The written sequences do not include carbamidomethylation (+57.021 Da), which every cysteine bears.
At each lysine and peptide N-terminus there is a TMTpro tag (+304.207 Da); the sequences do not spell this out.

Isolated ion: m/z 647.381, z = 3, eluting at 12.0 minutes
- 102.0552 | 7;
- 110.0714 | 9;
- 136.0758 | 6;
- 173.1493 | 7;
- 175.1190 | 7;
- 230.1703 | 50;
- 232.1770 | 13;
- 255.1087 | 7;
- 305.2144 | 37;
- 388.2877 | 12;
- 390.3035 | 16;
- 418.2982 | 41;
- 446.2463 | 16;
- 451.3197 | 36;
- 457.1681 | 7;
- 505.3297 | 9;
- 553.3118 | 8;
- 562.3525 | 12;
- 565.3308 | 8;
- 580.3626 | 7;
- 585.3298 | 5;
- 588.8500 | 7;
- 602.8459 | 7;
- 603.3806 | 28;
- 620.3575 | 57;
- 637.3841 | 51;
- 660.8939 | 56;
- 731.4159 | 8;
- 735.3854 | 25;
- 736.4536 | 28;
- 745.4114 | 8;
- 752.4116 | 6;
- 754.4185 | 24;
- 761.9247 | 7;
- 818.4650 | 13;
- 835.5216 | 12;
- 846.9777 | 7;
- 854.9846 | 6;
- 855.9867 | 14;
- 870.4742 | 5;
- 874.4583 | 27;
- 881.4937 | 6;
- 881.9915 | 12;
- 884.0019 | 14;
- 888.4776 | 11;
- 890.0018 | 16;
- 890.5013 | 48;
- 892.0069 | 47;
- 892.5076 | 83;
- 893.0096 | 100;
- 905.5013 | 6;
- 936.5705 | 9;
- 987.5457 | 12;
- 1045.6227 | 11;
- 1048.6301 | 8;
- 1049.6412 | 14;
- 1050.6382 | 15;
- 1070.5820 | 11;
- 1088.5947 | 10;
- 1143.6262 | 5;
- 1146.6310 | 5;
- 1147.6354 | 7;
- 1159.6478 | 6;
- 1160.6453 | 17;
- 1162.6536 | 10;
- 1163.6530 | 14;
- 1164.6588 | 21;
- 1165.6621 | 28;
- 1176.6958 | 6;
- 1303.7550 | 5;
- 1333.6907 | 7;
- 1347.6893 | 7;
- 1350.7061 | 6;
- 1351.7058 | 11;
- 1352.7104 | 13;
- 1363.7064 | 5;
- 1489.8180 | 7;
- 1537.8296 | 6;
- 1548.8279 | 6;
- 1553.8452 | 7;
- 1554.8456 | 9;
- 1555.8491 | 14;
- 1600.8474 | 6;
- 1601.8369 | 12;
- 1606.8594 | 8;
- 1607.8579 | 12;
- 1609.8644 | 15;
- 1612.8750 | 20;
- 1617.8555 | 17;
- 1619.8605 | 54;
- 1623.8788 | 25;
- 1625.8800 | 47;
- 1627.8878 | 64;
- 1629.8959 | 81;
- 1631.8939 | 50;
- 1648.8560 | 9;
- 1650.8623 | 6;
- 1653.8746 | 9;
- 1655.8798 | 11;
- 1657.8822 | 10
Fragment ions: 451.32 is y1 | 580.36 is y2 | 637.38 is y3 | 736.45 is y4 | 835.52 is y5 | 936.57 is y6 | 603.38 is y8²⁺ | 660.89 is y9²⁺ | 761.92 is y11²⁺ | 418.30 is b1 | 505.33 is b2 | 620.36 is b3 | 735.39 is b4 | 446.25 is b5²⁺ | 553.31 is b7²⁺ | 602.85 is b8²⁺ | 1303.76 is b9 | 1489.82 is b11 | 745.41 is b11²⁺ | 562.35 is y2-H2O | 874.46 is b5-NH3 | 987.55 is b6-NH3 | 1088.59 is b7-NH3 | 390.30 is a1 | 102.06 is E immonium | 305.21 is cleaved tag
Peptide candidates:
#1 ISDDRLTVVGEK	99%
PTMs: only the fixed ones
Molecular formula: C72[13C]14H148N18[15N]4O27
Monoisotopic mass: 1939.1235 Da
Bond coverage: 11 of 11
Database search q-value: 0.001
Precursor neutral mass: 1939.121 Da
Stretches of unproven order: none

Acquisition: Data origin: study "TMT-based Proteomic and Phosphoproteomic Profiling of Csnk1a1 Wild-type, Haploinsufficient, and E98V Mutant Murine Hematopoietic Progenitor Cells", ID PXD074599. The origin of the sample is Mus musculus. Recorded for this sample: material: hematopoietic progenitor cells; extract: total proteome; mixed genotypes: Csnk1a1 wild type, heterozygous floxed, haploinsufficient, E98V mutant; fraction: 28. Digestion: trypsin. Instrument = Orbitrap Exploris 480; fragmentation = HCD.